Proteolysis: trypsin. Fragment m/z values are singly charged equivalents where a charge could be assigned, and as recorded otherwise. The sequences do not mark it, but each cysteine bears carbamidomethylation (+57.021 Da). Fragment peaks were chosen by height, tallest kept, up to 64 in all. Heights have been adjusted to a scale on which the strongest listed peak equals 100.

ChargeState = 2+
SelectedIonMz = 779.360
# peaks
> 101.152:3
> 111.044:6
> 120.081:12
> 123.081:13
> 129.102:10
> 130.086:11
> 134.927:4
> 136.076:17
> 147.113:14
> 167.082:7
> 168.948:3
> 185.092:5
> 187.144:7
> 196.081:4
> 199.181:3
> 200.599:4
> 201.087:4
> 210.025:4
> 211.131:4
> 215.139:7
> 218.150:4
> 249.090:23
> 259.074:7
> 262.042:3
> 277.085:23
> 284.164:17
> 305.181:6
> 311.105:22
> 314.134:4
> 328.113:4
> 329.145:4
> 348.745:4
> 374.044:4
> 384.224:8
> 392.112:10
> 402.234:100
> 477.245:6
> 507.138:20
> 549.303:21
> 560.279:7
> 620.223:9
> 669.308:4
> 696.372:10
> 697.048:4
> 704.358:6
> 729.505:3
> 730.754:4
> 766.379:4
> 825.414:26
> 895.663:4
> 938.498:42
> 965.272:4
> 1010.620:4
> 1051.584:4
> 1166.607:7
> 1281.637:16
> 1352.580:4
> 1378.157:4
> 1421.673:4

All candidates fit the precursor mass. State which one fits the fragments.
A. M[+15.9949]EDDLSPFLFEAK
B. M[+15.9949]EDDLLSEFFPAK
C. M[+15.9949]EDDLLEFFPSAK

M[+15.9949]EDDLLEFFPSAK, candidate C.

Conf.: 99%
Matched peaks: 147.113 = y1 +K, 218.150 = y2 +A, 305.181 = y3 +S, 402.234 = y4 +P, 549.303 = y5 +F, 696.372 = y6 +F, 825.414 = y7 +E, 938.498 = y8 +L, 1051.584 = y9 +L, 1166.607 = y10 +D, 1281.637 = y11 +D, 277.085 = b2 +M[+15.9949]E, 392.112 = b3 +D, 507.138 = b4 +D, 620.223 = b5 +L, 129.102 = y1-18, 130.086 = y1-17, 384.224 = y4-18, 259.074 = b2-18, 328.113 = b3-64, 669.308 = b6-64, 249.090 = a2, 167.082 = PS-18 internal, 185.092 = PS internal, 120.081 = Imm-F